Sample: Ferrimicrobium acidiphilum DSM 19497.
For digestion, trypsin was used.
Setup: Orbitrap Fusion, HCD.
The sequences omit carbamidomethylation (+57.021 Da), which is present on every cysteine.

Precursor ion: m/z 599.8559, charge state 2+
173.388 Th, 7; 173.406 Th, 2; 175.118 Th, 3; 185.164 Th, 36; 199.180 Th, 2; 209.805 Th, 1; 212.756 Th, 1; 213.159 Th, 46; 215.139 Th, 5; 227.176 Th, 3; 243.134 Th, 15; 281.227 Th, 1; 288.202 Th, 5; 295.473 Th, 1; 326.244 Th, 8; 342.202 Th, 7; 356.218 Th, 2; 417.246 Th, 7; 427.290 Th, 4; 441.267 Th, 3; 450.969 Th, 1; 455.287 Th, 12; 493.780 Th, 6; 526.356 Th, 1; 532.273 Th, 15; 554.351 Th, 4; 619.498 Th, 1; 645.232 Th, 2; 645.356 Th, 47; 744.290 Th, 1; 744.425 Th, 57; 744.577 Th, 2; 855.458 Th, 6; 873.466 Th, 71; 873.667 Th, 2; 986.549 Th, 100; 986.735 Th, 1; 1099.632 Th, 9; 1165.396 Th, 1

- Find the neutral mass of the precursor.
  Result 1197.697 Da; calc: (m/z − 1.00728) × 2.

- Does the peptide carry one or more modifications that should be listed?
  No, there is none to report.

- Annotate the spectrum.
  - y1 +R, 175.118
- y2 +I, 288.202
- y3 +E, 417.246
- y4 +D, 532.273
- y5 +I, 645.356
- y6 +V, 744.425
- y7 +E, 873.466
- y8 +L, 986.549
- y8^2, 493.780
- y9 +L, 1099.632
- b2 +VL, 213.159
- b3 +L, 326.244
- b4 +E, 455.287
- b5 +V, 554.351
- y7-18, 855.458
- a2, 185.164
- a4, 427.290
- a5, 526.356
- internal LL-28, 199.180
- internal LE-28, 215.139
- internal LL, 227.176
- internal LE, 243.134
- internal LEV, 342.202
- internal LLE, 356.218

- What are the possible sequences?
  VLLEVIDEIR (99%)

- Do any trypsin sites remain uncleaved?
  No missed cleavages.